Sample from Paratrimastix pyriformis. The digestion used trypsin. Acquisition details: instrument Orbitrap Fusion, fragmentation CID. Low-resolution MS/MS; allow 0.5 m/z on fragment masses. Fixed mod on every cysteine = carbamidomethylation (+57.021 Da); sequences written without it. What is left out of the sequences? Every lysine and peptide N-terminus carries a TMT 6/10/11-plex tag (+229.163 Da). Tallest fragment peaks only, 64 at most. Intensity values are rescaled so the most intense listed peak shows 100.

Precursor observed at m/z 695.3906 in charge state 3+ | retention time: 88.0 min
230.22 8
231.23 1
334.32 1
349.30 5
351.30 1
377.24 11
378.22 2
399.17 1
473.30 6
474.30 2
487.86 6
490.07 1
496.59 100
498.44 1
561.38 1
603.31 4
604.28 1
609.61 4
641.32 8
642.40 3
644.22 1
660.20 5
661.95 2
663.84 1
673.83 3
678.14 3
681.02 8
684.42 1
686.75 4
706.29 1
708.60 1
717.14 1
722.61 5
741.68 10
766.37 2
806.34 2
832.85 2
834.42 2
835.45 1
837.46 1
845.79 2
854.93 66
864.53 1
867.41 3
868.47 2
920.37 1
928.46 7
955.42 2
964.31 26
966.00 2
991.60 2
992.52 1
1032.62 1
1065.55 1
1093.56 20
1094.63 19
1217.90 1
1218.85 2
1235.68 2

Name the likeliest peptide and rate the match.
FPEYTPEPPRPAPK (very strong)

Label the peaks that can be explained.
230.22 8 n/a
231.23 1 n/a
334.32 1 n/a
349.30 5 a1
351.30 1 n/a
377.24 11 b1
378.22 2 b1 iso1
399.17 1 n/a
473.30 6 y2
474.30 2 n/a
487.86 6 n/a
490.07 1 n/a
496.59 100 y7 2+
498.44 1 n/a
561.38 1 n/a
603.31 4 b3
604.28 1 b3 iso1
609.61 4 y9 2+
641.32 8 y4
642.40 3 y4 iso1
644.22 1 n/a
660.20 5 n/a
661.95 2 n/a
663.84 1 n/a
673.83 3 n/a
678.14 3 n/a
681.02 8 n/a
684.42 1 n/a
686.75 4 n/a
706.29 1 n/a
708.60 1 n/a
717.14 1 n/a
722.61 5 b10 2+
741.68 10 y11 2+
766.37 2 b4
806.34 2 n/a
832.85 2 n/a
834.42 2 n/a
835.45 1 n/a
837.46 1 n/a
845.79 2 n/a
854.93 66 b13 2+ or y13 2+
864.53 1 n/a
867.41 3 b5
868.47 2 b5 iso1
920.37 1 n/a
928.46 7 n/a
955.42 2 n/a
964.31 26 b6
966.00 2 n/a
991.60 2 y7
992.52 1 y7 iso1
1032.62 1 n/a
1065.55 1 n/a
1093.56 20 b7
1094.63 19 n/a
1217.90 1 n/a
1218.85 2 n/a
1235.68 2 n/a

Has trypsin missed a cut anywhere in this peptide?
No.

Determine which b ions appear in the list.
b1, b3, b4, b5, b6, b7 and b10.